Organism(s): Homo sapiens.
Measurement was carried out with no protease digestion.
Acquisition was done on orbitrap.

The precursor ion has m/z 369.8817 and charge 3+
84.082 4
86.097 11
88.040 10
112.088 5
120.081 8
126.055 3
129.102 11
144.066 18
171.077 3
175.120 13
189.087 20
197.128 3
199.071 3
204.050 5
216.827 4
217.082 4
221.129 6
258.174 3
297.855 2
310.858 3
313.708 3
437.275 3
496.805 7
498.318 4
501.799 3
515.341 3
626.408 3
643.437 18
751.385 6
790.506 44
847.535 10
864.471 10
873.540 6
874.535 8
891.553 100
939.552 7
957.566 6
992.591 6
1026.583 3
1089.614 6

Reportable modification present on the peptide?
No modification to report.

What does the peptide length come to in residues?
The peptide is 9 residues long.

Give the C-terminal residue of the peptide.
Arginine (R).

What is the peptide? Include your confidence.
DTTFKALRR - near certain

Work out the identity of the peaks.
ion	m/z
y7	891.55
y6	790.51
a2	189.09
y5	643.44
y1	175.12
immonium L/I	86.10
a1	88.04
y7-NH3	874.54
immonium F	120.08
y8++	496.81
y7-H2O	873.54
immonium R-NH3	112.09
y4-NH3	498.32
b2	217.08
immonium K-NH3	84.08
y7-H2O++	437.28
y4++	258.17
b2-H2O	199.07
y5-NH3++	313.71
y5-NH3	626.41
y4	515.34
y7+++	297.86